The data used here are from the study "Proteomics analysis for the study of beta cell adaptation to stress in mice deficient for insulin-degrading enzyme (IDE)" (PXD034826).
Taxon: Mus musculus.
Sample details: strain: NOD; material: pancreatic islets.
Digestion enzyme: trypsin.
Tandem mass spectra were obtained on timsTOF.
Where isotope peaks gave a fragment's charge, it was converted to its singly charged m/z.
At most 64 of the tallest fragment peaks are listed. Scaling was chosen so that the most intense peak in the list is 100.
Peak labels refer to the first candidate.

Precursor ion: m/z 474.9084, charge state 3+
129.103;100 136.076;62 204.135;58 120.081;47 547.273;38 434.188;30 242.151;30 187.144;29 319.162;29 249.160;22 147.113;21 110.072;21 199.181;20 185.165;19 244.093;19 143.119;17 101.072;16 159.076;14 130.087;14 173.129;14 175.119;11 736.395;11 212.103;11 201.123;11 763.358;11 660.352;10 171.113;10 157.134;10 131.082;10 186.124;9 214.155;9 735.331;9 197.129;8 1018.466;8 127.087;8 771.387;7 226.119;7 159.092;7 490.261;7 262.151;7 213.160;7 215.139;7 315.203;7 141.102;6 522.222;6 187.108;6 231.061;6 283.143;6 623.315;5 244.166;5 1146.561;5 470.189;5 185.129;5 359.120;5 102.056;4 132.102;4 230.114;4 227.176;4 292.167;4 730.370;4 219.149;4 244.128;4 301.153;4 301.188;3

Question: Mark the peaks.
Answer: imm Q at 101.07, y1-H2O at 129.10, y1-NH3 at 130.09, imm Y at 136.08, y1 at 147.11, y2-H2O at 186.12, y2-NH3 at 187.11, y2 at 204.14, a2 at 249.16, y3-H2O at 301.15, y3 at 319.16, int(DDQ) at 359.12, y4 at 434.19, int(YKDD) at 522.22, y5 at 547.27, y6 at 660.35, b6 at 763.36, y7-NH3 at 771.39, y9 at 1018.47, y10 at 1146.56

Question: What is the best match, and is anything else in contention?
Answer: LYKDDQLLDDGK - almost certain

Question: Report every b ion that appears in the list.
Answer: b6.

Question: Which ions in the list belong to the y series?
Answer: y1, y2, y3, y4, y5, y6, y9 and y10.

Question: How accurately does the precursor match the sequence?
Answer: The error is -0.3 ppm relative to the theoretical m/z of 474.9086.

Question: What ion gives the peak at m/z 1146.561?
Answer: The peak at m/z 1146.561 is assigned to y10, which represents the last 10 residues (KDDQLLDDGK), charge 1+.